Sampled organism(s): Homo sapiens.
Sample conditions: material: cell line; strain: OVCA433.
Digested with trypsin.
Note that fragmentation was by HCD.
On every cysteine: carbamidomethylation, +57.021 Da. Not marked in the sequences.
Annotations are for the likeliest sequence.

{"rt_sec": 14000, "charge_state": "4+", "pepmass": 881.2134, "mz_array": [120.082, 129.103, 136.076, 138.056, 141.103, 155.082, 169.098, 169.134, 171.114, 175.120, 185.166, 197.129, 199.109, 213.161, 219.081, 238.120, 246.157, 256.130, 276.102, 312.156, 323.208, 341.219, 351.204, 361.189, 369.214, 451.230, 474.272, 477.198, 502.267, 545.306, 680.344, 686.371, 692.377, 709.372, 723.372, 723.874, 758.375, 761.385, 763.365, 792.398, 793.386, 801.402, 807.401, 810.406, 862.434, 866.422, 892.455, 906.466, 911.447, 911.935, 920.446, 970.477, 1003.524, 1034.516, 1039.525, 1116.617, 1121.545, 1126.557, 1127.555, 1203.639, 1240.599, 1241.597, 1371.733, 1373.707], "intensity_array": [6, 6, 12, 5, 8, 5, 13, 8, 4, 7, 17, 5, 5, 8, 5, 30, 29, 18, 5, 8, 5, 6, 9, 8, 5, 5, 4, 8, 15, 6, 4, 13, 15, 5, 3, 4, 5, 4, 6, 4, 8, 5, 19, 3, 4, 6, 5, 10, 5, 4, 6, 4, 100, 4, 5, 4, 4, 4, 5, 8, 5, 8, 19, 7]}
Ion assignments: y1 = 175.120 | y2 = 246.157 | y3 = 361.189 | y4 = 474.272 | y5 = 545.306 | y6 = 692.377 | y7 = 807.401 | y8 = 906.466 | y9 = 1003.524 | y9²⁺ = 502.267 | y10 = 1116.617 | y11 = 1203.639 | y13 = 1371.733 | y13²⁺ = 686.371 | b2 = 213.161 | b14-NH3 = 1373.707 | a2 = 185.166 | PA-CO internal = 141.103 | GP internal = 155.082 | PA internal = 169.098 | VP-CO internal = 169.134 | GL internal = 171.114 | VP internal = 197.129 | PT internal = 199.109 | PAS-H2O internal = 238.120 | PAS internal = 256.130 | PVD internal = 312.156 | PASL internal = 369.214 | PTYD internal = 477.198 | Imm-F = 120.082 | Imm-Y = 136.076
Matches:
1. VLPTYDASKVTASGPGLSSYGVPASLPVDFAIDAR | 90%
Modified residues: none
Chemical formula: C159H249N39O51
Monoisotopic mass: 3520.8090 Da
Backbone bonds with an ion: 13 of 34
Measured neutral mass: 3520.824 Da
Order not fixed by the main ion series: V1-L2, P3-V22, P23-A24